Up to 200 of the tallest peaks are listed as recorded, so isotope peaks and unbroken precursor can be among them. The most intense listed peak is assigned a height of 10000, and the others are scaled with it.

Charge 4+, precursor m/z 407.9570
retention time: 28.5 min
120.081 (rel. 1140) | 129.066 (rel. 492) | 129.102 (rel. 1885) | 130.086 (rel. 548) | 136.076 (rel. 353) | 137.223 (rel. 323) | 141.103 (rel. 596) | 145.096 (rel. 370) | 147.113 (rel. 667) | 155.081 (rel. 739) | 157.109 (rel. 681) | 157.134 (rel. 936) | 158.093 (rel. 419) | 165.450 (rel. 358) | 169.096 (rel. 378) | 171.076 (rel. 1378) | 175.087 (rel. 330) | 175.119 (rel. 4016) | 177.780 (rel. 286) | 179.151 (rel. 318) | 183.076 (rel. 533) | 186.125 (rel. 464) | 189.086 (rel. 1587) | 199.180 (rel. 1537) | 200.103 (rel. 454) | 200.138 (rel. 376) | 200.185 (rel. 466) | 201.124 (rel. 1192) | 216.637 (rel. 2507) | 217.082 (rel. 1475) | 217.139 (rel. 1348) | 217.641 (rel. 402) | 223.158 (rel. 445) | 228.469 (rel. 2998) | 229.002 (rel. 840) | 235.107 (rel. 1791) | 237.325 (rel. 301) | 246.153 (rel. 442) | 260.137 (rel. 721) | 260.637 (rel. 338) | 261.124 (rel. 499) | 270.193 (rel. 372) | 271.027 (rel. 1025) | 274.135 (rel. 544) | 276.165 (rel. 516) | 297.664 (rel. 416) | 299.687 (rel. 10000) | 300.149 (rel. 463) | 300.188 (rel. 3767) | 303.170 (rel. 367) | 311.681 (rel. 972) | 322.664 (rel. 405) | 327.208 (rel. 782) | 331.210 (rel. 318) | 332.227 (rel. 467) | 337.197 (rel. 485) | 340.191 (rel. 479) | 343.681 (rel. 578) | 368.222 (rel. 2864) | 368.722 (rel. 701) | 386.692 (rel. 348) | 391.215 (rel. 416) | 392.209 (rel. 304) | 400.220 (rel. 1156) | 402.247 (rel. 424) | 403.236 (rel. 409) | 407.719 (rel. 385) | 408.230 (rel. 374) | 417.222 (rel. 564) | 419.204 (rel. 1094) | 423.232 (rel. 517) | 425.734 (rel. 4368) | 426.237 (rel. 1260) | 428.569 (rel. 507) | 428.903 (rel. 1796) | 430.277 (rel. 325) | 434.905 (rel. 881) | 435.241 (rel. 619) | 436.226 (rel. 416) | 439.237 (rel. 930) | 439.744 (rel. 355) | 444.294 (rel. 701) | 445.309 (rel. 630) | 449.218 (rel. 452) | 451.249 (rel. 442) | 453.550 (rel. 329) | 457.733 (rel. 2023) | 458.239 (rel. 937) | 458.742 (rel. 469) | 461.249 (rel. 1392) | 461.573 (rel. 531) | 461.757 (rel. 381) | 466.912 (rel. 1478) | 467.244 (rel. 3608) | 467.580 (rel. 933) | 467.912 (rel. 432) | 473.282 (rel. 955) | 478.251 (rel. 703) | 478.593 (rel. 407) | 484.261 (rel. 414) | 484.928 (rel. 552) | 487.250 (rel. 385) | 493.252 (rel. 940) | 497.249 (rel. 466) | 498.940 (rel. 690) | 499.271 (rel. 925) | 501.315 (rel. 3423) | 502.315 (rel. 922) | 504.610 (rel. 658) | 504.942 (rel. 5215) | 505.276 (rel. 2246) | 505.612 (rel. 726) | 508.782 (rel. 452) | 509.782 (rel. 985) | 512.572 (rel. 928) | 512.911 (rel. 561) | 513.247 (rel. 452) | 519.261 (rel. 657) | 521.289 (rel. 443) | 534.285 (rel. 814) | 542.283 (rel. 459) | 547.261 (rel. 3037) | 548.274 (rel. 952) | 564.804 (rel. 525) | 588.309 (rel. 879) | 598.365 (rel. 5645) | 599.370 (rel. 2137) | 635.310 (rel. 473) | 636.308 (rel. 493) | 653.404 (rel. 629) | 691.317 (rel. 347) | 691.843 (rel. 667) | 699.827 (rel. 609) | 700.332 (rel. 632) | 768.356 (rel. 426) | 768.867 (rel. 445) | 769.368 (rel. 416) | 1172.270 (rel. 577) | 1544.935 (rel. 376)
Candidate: DFRQPADLAM[Oxidation]HRR - 99%
PTMs: oxidation on M10
Calculated mass: 1627.8001 Da
Precursor mass error: -0.8 ppm
Source protein: Zinc finger protein 668 (ZNF668, Q96K58)
Taxon: Homo sapiens
Fragment ions:
y1 175.119
y5²⁺ 343.681
y6²⁺ 400.220
y7²⁺ 457.733
y8²⁺ 493.252
b3 419.204
b4 547.261
b4²⁺ 274.135
b5²⁺ 322.664
y1-H2O 157.109
y1-NH3 158.093
y3-NH3 451.249
y5-CH4SO²⁺ 311.681
y6-CH4SO²⁺ 368.222
y7-CH4SO²⁺ 425.734
y7-NH3²⁺ 449.218
a2 235.107
imm. F 120.081
y6-CH4SO²⁺ iso1 368.722
y7-CH4SO²⁺ iso1 426.237
y7²⁺ iso1 458.239
y7²⁺ iso2 458.742

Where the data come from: The sample was taken from Homo sapiens. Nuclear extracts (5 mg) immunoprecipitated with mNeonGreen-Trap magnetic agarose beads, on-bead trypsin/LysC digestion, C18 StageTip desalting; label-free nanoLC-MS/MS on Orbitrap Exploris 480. The sample: strain: HEK-293T; material: nuclear extract; extract: mNeonGreen-Trap immunoprecipitation. For digestion, trypsin was used. Instrument and fragmentation method: Orbitrap Exploris 480, HCD.